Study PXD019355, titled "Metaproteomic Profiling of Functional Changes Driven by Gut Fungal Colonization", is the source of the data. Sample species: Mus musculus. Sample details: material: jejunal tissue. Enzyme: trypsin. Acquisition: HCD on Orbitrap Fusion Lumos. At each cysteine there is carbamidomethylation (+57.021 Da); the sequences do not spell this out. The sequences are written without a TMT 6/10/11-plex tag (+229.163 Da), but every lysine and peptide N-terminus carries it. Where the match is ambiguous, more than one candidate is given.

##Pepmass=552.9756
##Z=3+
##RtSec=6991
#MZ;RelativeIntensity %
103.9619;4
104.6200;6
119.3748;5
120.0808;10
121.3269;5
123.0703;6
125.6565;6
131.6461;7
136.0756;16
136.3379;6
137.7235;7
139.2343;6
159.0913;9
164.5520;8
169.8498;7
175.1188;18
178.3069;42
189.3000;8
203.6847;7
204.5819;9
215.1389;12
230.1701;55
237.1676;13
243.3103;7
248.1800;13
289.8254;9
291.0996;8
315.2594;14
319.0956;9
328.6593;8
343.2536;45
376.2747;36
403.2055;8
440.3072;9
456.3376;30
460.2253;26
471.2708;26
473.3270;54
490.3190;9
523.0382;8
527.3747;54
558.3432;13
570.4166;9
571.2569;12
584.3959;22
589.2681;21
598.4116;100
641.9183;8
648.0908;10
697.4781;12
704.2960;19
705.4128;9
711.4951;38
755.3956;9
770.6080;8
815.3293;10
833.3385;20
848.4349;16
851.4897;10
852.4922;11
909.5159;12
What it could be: {"LLAALLEDEGGNGR": "99%"}
Mods: only the fixed ones
Formula: C68[13C]4H122N19[15N]O24
Calculated mass: 1655.9045 Da
Matched intensity: 47%
From protein: Talin-1 (Tln1, P26039)
Position in protein: 593-606
Order taken from the database: G11-G13
Marked peaks: 175.1188 [y1]; 230.1701 [tag ion]; 315.2594 [a1]; 343.2536 [b1]; 403.2055 [y4]; 456.3376 [b2]; 460.2253 [y5]; 527.3747 [b3]; 570.4166 [a4]; 571.2569 [y6-H2O]; 589.2681 [y6]; 598.4116 [b4]; 704.2960 [y7]; 711.4951 [b5]; 815.3293 [y8-H2O]; 833.3385 [y8]